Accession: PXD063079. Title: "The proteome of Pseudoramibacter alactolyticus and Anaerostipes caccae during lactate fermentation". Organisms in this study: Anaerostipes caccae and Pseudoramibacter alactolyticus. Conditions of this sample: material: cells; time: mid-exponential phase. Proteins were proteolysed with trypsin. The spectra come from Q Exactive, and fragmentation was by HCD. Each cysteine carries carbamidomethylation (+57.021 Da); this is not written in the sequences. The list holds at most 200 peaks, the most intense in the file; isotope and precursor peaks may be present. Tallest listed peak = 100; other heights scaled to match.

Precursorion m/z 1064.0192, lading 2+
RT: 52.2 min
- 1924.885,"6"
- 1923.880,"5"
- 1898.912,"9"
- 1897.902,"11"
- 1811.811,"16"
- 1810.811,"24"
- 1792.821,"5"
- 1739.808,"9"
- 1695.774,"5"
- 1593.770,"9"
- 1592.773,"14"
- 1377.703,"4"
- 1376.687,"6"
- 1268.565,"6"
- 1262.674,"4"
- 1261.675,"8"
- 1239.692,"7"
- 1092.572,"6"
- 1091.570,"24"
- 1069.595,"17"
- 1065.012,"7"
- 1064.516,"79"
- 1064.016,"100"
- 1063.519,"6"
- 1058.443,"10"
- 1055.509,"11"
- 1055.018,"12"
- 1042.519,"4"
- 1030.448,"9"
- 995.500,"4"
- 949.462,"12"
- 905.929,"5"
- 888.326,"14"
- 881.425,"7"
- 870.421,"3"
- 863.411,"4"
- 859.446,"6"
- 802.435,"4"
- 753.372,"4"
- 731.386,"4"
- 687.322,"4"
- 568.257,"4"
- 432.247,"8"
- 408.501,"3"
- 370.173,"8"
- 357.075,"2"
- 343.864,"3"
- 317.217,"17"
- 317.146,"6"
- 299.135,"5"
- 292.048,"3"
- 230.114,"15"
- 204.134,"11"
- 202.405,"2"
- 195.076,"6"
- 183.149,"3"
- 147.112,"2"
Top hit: TQSAFSEDGLPIGAGLEDLGK, carrying a sodium ion in place of a proton (+21.982 Da) at an undetermined site (confidence 90%)
Organism: Anaerostipes caccae
Peaks accounted for:
1064.016	precursor²⁺
1064.516	precursor²⁺ iso1
1810.811	b18
1069.595	y11
317.217	y3
1811.811	b18 iso1
230.114	b2
1592.773	y16
888.326	b8
949.462	y19²⁺
1055.018	precursor-H2O²⁺
1897.902	y19
204.134	y2
1058.443	b10
1593.770	y16 iso1
1898.912	y19 iso1
1030.448	a10
1739.808	y17
370.173	b4-H2O
432.247	y4
1239.692	y13
1065.012	precursor²⁺ iso2
1376.687	y14
317.146	b3
1268.565	b12
1924.885	b19 iso1
859.446	y9
299.135	b3-H2O
1695.774	b17
1923.880	b19
905.929	y18²⁺
1792.821	b18-H2O
731.386	y7
753.372	y15²⁺
802.435	y8
870.421	y17²⁺
147.112	y1